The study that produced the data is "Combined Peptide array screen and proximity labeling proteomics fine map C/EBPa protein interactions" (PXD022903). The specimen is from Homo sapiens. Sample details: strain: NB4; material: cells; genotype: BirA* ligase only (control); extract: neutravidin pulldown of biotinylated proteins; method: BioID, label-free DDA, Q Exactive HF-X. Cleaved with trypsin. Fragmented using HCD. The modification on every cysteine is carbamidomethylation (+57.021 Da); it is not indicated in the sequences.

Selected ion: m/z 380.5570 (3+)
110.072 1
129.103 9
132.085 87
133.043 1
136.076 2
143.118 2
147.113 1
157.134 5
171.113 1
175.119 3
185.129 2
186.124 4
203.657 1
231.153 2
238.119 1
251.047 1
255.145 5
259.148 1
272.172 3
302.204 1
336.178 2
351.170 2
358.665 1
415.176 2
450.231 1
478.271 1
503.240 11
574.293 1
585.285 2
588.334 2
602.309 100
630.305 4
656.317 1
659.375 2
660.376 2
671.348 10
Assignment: ALVGKPAEQAR [good]
Modified residues: none; Formula: C49H86N16O15; Theoretical neutral mass: 1138.6459 Da; Precursor error: +2.9 ppm; Matched intensity: 9%; Cleavages seen: 4 of 10; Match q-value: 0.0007; From protein: WD repeat- and FYVE domain-containing protein 4 (WDFY4, Q6ZS81); Species: Homo sapiens; Stretches of unproven order: A1-L2, V3-K5, A7-A10
Fragment matches: 175.119 [y1 +R] | 574.293 [y5] | 671.348 [y6 +P] | 336.178 [y6(2+)] | 478.271 [y9(2+) +VGK] | 185.129 [b2 +AL] | 157.134 [a2]